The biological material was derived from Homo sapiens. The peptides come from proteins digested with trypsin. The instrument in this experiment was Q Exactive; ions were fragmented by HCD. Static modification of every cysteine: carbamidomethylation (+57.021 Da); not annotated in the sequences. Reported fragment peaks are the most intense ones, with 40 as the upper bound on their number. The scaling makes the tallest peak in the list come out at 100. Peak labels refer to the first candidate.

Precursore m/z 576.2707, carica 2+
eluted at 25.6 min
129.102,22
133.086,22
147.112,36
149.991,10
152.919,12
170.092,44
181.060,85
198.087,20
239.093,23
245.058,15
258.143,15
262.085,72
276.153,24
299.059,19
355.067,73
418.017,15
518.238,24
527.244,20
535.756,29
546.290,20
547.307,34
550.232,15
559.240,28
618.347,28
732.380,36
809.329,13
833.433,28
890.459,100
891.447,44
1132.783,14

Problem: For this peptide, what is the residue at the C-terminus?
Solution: Lysine, written K.

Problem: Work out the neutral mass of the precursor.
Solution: Taking the proton mass 1.00728 off the m/z and then multiplying by 2 gives 1150.527 Da.

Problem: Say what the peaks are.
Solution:
| m/z | ion |
|---|---|
| 147.112 | y1 |
| 276.153 | y2 |
| 547.307 | y5 |
| 618.347 | y6 |
| 732.380 | y7 |
| 833.433 | y8 |
| 890.459 | y9 |
| 262.085 | b2 |
| 129.102 | y1-H2O |
| 258.143 | y2-H2O |
| 198.087 | b2-CH4SO |
| 245.058 | b2-NH3 |

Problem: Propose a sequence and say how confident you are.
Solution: NM[Oxidation]GTNASALEK
Conf.: 0.99
Other contenders: none